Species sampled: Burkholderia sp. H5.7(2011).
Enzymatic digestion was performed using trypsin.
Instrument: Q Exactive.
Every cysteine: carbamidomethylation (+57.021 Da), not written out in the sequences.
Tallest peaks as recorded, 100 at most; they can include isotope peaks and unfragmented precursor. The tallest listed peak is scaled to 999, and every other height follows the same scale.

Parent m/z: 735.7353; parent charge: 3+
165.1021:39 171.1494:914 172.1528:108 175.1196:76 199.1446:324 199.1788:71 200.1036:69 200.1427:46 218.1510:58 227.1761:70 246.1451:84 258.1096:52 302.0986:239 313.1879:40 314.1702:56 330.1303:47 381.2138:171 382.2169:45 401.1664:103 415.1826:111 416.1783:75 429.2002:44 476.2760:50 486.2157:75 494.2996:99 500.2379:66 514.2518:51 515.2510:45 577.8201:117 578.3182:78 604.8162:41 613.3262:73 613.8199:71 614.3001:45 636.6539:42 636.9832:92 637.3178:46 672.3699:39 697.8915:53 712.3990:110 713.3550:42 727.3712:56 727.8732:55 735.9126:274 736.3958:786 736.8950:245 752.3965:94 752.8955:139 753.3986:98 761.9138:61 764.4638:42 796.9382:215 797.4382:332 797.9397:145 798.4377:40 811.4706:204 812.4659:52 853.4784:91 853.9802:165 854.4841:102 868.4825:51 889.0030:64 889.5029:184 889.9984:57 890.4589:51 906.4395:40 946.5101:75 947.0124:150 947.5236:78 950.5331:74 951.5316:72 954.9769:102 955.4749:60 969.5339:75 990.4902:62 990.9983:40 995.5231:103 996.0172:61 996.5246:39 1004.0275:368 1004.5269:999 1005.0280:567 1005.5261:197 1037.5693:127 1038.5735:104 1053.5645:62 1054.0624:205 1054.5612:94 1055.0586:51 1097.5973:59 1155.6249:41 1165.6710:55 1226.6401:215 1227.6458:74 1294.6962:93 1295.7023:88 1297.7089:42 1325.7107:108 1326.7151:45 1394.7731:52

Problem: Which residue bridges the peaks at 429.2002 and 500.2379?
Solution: The residue mass of alanine (A) is 71.0371, which matches the gap of 71.0377.

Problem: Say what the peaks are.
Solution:
| m/z | ion |
|---|---|
| 218.1510 | y2 |
| 381.2138 | y3 |
| 494.2996 | y4 |
| 764.4638 | y7 |
| 950.5331 | y9 |
| 1037.5693 | y10 |
| 1165.6710 | y11 |
| 1294.6962 | y12 |
| 796.9382 | y15++ |
| 853.4784 | y16++ |
| 889.0030 | y17++ |
| 946.5101 | y18++ |
| 1004.0275 | y19++ |
| 1053.5645 | y20++ |
| 199.1446 | b2 |
| 314.1702 | b3 |
| 429.2002 | b4 |
| 500.2379 | b5 |
| 613.3262 | b6 |
| 752.8955 | y14-NH3++ |
| 995.5231 | y19-NH3++ |
| 171.1494 | a2 |
| 258.1096 | int GEA |
| 302.0986 | int DDA |
| 313.1879 | int IAQ |
| 330.1303 | int VDD |
| 401.1664 | int VDDA |
| 415.1826 | int DDAI |
| 172.1528 | a2 13C |
| 382.2169 | y3 13C |
| 753.3986 | y14-NH3++ 13C |
| 797.4382 | y15++ 13C |
| 797.9397 | y15++ 13C2 |
| 798.4377 | y15++ 13C3 |
| 853.9802 | y16++ 13C |
| 854.4841 | y16++ 13C2 |
| 947.0124 | y18++ 13C |
| 951.5316 | y9 13C |
| 996.0172 | y19-NH3++ 13C |
| 996.5246 | y19-NH3++ 13C2 |
| 1038.5735 | y10 13C |
| 1295.7023 | y12 13C |

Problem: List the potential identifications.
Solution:
1) VVDDAIAQVEKSGEAAKIYAK, very strong, 99%

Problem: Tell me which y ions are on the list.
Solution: y2, y3, y4, y7, y9, y10, y11, y12, y15, y16, y17, y18, y19 and y20.

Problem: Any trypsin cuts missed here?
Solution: The sequence shows 2: after K11 and K17.

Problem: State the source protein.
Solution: ABC transporter (WJ53_15930, A0AB73FVF2, Burkholderia ubonensis), residues 243 to 263 (not unique: other genes encoding it, 5).

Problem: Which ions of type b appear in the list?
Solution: b2, b3, b4, b5 and b6.